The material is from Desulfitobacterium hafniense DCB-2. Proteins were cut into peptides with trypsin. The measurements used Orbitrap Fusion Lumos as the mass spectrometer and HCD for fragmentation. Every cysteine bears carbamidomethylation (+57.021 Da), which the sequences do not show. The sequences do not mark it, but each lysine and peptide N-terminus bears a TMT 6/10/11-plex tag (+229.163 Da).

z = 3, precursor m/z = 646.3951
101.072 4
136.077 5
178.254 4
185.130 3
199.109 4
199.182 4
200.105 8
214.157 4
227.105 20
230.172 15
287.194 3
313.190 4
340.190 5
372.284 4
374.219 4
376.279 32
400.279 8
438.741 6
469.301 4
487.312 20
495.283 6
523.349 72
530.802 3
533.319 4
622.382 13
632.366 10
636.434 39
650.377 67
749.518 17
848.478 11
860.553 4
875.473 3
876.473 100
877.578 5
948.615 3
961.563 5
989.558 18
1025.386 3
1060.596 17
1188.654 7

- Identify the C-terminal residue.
  Lysine, symbol K.

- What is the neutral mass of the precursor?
  A neutral mass of 1936.163 Da follows from (m/z − 1.00728) × 3.

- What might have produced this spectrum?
  GISYPELAQLIFK - 0.99

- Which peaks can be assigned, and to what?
  m/z 101.072: Q immonium
m/z 136.077: Y immonium
m/z 185.130: int LA
m/z 199.109: int PE-CO
m/z 200.105: int AQ
m/z 227.105: int PE
m/z 230.172: whole tag
m/z 287.194: b1
m/z 313.190: int LAQ
m/z 340.190: int PEL
m/z 372.284: a2
m/z 376.279: y1
m/z 400.279: b2
m/z 469.301: b3-H2O
m/z 487.312: b3
m/z 523.349: y2
m/z 622.382: a4
m/z 632.366: b4-H2O
m/z 636.434: y3
m/z 650.377: b4
m/z 749.518: y4
m/z 848.478: a6
m/z 860.553: y5-NH3
m/z 876.473: b6
m/z 877.578: y5
m/z 948.615: y6
m/z 961.563: a7
m/z 989.558: b7
m/z 1060.596: b8
m/z 1188.654: b9

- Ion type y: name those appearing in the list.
  y1, y2, y3, y4, y5 and y6.

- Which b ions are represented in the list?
  b1, b2, b3, b4, b6, b7, b8 and b9.

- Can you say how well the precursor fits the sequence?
  The theoretical m/z is 646.3886, which gives an error of +10.1 ppm.

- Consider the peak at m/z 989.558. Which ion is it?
  Peak m/z 989.558 -> b7: the first 7 residues (GISYPEL), charge 1+.